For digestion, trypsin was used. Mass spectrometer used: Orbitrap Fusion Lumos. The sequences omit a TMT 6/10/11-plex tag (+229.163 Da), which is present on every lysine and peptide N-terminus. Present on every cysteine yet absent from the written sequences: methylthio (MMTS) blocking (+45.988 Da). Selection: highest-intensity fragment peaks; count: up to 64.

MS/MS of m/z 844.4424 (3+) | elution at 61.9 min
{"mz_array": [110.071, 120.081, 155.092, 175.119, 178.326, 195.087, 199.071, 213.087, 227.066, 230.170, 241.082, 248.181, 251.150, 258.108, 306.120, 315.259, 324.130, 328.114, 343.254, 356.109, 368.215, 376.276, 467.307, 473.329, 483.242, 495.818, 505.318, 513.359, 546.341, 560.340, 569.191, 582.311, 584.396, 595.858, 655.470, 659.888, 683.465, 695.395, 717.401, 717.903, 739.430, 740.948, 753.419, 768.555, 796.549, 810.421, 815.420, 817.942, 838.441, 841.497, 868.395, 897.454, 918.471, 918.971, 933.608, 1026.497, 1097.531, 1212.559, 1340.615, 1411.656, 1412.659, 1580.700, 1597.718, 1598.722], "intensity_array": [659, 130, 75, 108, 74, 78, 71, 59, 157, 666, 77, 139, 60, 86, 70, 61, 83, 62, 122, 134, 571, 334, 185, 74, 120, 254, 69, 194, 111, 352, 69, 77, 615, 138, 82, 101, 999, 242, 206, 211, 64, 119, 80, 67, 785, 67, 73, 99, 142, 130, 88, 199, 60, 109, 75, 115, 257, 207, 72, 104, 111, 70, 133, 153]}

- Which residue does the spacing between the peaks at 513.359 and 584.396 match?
  A difference of 71.037 is observed; it matches alanine (A), residue mass 71.037.

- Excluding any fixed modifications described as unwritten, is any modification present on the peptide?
  No, none to report.

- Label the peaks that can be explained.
  - 343.254: b1 +L
- 513.359: b3 +GI
- 584.396: b4 +A
- 683.465: b5 +V
- 796.549: b6 +I
- 933.608: b7 +H
- 467.307: b7 2+
- 495.818: b8 2+ +G
- 560.340: b9 2+ +E
- 595.858: b10 2+ +A
- 659.888: b11 2+ +Q
- 717.401: b12 2+ +D
- 918.471: b16 2+
- 1580.700: y15-H2O
- 315.259: a1
- 655.470: a5
- 768.555: a6
- 838.441: p-H2O 3+
- 195.087: int. HG
- 251.150: int. IH
- 258.108: int. GEA
- 306.120: int. HGE-H2O
- 324.130: int. HGE
- 110.071: immonium H
- 230.170: whole tag
- 717.903: b12 2+ M+1
- 918.971: b16 2+ M+1

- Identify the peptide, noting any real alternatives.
  LGIAVIHGEAQDAESDLVDGRH
Estimated probability: 0.99
Competing matches: -

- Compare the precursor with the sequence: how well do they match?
  m/z (calc) = 844.4399; error = +3.0 ppm.

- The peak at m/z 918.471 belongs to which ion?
  m/z 918.471 represents b16 2+, namely the first 16 residues (LGIAVIHGEAQDAESD), charge 2+.

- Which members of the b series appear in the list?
  b1, b3, b4, b5, b6, b7, b8, b9, b10, b11, b12 and b16.